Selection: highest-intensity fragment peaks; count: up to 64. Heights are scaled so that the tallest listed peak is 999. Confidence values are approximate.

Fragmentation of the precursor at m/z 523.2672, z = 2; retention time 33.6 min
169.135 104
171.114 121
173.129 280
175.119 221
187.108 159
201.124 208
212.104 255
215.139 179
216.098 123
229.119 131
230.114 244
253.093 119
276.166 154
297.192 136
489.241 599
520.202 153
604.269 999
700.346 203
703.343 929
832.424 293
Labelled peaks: 173.129 (int. SL-CO), 175.119 (y1), 201.124 (int. SL), 212.104 (b3-H2O), 230.114 (b3), 489.241 (y4), 604.269 (y5), 703.343 (y6)
Matches:
  AASLVDANER 99%
Formula: C42H72N14O17
Intensity explained: 67%
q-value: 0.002
From protein: Eukaryotic translation initiation factor 3 subunit 8 (THAPSDRAFT_28441, B8C3Y2)
Residues: 720-729
Stretches of unproven order: A1-S3, A7-E9

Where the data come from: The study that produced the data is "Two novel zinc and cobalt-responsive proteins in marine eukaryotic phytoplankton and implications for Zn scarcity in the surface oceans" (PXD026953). Sample conditions: organism: Thalassiosira pseudonana; strain: CCMP1335; material: whole cells; treatment: cobalt added (no zinc); time: log phase; medium: EDTA-buffered trace metal seawater medium. Digestion enzyme: trypsin. The instrument used was Q Exactive.